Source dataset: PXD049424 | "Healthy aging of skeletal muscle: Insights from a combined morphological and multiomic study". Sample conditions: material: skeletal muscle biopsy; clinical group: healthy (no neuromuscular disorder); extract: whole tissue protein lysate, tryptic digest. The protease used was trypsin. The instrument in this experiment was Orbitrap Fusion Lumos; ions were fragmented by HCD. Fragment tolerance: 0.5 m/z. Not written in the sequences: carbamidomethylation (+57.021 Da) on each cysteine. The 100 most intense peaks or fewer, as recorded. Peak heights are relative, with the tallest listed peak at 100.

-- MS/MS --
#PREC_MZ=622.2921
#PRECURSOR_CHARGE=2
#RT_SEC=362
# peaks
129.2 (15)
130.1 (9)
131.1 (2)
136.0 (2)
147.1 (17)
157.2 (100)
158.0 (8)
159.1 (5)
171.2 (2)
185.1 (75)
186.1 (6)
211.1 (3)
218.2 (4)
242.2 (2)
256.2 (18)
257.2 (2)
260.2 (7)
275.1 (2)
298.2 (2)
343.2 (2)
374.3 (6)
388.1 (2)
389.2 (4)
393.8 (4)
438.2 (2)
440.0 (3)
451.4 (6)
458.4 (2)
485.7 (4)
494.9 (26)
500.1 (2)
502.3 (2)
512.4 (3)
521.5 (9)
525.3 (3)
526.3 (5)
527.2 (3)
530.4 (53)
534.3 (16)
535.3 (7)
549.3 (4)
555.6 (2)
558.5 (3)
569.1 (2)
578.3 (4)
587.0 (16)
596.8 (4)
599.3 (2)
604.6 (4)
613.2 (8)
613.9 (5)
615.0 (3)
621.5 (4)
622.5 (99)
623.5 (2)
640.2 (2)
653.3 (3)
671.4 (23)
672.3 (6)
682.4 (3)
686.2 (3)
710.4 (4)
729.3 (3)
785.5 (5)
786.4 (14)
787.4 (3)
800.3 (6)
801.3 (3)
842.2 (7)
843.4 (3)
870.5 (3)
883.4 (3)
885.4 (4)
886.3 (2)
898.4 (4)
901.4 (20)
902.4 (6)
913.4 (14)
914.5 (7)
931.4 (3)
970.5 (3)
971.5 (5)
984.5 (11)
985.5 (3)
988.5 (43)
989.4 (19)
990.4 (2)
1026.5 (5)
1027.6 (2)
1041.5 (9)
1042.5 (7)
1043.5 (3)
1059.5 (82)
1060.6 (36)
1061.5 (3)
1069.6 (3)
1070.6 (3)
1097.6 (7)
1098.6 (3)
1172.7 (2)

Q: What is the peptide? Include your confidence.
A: ALASDDHCNLK
P(correct): 0.99
Lower-ranked matches: none

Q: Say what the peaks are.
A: 157.2: a2, 1059.5: y9, 185.1: b2, 530.4: y9^2, 988.5: y8, 1060.6: y9 M+1, 494.9: y8^2, 671.4: y5, 901.4: y7, 989.4: y8 M+1, 256.2: b3, 147.1: y1, 534.3: y4, 587.0: y10^2, 129.2: y1-H2O, 786.4: y6, 984.5: b9, 1041.5: y9-H2O, 521.5: y9-H2O^2, 613.2: prec-H2O^2, 260.2: y2, 535.3: y4 M+1, 1097.6: b10, 902.4: y7 M+1, 672.3: y5 M+1, 374.3: y3, 710.4: b7, 787.4: y6 M+1, 970.5: y8-H2O, 883.4: y7-H2O, 1098.6: b10 M+1, 985.5: b9 M+1, 870.5: b8, 1069.6: a10, 343.2: b4, 1172.7: y10, 458.4: b5

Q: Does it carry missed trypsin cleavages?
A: No, none.

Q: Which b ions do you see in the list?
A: b2, b3, b4, b5, b7, b8, b9 and b10.